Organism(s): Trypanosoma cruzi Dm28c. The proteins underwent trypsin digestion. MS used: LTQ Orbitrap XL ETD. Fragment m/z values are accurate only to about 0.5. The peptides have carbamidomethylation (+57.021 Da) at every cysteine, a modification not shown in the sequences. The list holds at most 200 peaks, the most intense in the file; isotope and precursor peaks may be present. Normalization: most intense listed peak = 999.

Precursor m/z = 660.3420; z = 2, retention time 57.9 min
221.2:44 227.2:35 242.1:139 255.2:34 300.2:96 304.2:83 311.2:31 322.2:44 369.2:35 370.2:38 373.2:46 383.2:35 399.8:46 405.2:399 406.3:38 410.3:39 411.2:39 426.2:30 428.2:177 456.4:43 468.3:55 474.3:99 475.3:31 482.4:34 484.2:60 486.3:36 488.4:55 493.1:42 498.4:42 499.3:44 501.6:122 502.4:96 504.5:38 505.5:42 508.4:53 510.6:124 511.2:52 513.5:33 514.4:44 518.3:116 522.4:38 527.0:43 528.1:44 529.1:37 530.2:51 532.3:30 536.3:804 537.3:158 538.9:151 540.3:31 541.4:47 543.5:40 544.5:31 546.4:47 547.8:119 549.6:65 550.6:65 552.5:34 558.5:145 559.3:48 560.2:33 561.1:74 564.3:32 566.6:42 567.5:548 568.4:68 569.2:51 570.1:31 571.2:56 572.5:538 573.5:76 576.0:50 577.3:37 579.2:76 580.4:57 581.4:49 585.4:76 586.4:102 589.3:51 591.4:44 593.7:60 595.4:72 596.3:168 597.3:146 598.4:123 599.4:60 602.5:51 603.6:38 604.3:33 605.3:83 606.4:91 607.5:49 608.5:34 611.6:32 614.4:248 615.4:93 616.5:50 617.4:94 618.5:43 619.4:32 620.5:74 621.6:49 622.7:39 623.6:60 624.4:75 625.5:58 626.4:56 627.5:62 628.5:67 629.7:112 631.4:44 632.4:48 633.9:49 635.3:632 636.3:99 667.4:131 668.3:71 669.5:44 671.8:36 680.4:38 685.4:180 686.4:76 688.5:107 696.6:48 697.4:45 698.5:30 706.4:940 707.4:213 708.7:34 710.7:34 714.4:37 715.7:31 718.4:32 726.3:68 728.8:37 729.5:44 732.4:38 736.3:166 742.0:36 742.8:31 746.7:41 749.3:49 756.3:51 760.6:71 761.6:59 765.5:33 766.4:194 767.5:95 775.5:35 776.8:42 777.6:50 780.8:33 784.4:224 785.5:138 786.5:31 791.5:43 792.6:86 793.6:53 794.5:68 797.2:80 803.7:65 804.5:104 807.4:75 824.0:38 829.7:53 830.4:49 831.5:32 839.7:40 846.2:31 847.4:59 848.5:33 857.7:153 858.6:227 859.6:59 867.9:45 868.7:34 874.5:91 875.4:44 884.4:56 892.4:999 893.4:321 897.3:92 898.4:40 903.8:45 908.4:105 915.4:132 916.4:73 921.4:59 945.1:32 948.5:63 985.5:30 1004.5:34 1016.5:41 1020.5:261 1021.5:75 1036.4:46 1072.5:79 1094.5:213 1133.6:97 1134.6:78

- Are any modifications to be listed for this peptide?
  No, nothing to report.

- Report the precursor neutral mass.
  Subtract 1.00728 from the m/z and multiply the result by 2: 1318.669 Da.

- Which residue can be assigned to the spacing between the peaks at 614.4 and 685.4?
  Difference 71.0, in line with alanine (A) (residue mass 71.0).

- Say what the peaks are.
  300.2 (b3), 304.2 (y2), 405.2 (y3), 406.3 (y3 isotope), 410.3 (b4-H2O), 428.2 (b4), 518.3 (y4-H2O), 536.3 (y4), 537.3 (y4 isotope), 567.5 (y9^2), 586.4 (a5), 596.3 (b5-H2O), 614.4 (b5), 615.4 (b5 isotope), 635.3 (y5), 636.3 (y5 isotope), 667.4 (b6-H2O), 685.4 (b6), 686.4 (b6 isotope), 706.4 (y6), 707.4 (y6 isotope), 766.4 (b7-H2O), 784.4 (b7), 785.5 (b7 isotope), 874.5 (y7-H2O), 892.4 (y7), 893.4 (y7 isotope), 915.4 (b8), 916.4 (b8 isotope), 1016.5 (b9), 1020.5 (y8), 1021.5 (y8 isotope), 1133.6 (y9), 1134.6 (y9 isotope)

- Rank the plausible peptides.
  SVLQWAVMTER
Match confidence: confident

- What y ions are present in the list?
  y2, y3, y4, y5, y6, y7, y8 and y9.